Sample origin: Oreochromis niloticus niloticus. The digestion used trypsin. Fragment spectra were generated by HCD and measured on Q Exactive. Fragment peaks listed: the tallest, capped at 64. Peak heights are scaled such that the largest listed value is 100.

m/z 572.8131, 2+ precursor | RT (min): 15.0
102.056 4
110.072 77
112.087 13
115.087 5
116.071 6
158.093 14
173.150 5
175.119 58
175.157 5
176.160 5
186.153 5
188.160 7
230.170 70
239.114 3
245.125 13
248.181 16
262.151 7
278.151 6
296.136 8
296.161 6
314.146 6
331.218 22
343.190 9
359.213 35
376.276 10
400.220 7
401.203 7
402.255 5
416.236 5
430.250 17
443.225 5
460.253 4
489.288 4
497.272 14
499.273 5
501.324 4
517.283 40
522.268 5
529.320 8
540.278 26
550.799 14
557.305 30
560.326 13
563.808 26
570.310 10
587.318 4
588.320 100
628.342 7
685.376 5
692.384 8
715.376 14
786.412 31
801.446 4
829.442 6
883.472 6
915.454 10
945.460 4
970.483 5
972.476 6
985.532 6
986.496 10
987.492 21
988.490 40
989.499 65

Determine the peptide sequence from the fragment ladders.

Neutral precursor mass: 1143.612 Da, from m/z 572.8131 at charge 2+.

y series, C-terminal end first, starting from the mass of water plus a proton (19.018):
y1 175.119: +156.101 = R
y2 262.151: +87.032 = S
y4 460.253: +198.102 = a gap (could be P + T, in either order)
y5 557.305: +97.052 = P
y6 628.342: +71.037 = A
y7 715.376: +87.034 = S
y8 786.412: +71.036 = A
Mass difference, last y ion to MH+: 358.21 = E with the terminal +229.16

The b series is read from the N-terminus and starts from a proton (1.007):
b1 359.213: +358.206 = E with the terminal +229.16
b2 430.250: +71.037 = A
b3 517.283: +87.033 = S
b4 588.320: +71.037 = A
b5 685.376: +97.056 = P
b7 883.472: +198.096 = a gap (could be P + T, in either order)
Beyond the last b ion, up to the whole peptide (MH+, less water): 243.14 = a gap (could be R + S, in either order)

Reading, N- to C-terminus: [TMT6plex]-EASAP[gap 198.096]SR (unresolved stretches are given as masses).

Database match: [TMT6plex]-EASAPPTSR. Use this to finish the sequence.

PT accounts for the 198.096 gap (calc. 198.100).
The peptide's calculated mass is 1143.609 Da.

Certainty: 99%
Peaks accounted for:
| m/z | ion |
|---|---|
| 175.119 | y(1)+ |
| 262.151 | y(2)+ |
| 460.253 | y(4)+ |
| 557.305 | y(5)+ |
| 628.342 | y(6)+ |
| 715.376 | y(7)+ |
| 786.412 | y(8)+ |
| 359.213 | b(1)+ |
| 430.250 | b(2)+ |
| 517.283 | b(3)+ |
| 588.320 | b(4)+ |
| 685.376 | b(5)+ |
| 883.472 | b(7)+ |
| 158.093 | y(1)-NH3+ |
| 245.125 | y(2)-NH3+ |
| 443.225 | y(4)-NH3+ |
| 540.278 | y(5)-NH3+ |
| 499.273 | b(3)-H2O+ |
| 570.310 | b(4)-H2O+ |
| 331.218 | a(1)+ |
| 402.255 | a(2)+ |
| 489.288 | a(3)+ |
| 560.326 | a(4)+ |
| 563.808 | parent-H2O++ |
| 278.151 | int. PPT-H2O |
| 296.161 | int. PPT |
| 102.056 | imm(E) |
| 112.087 | imm(R-NH3) |
| 230.170 | cleaved tag |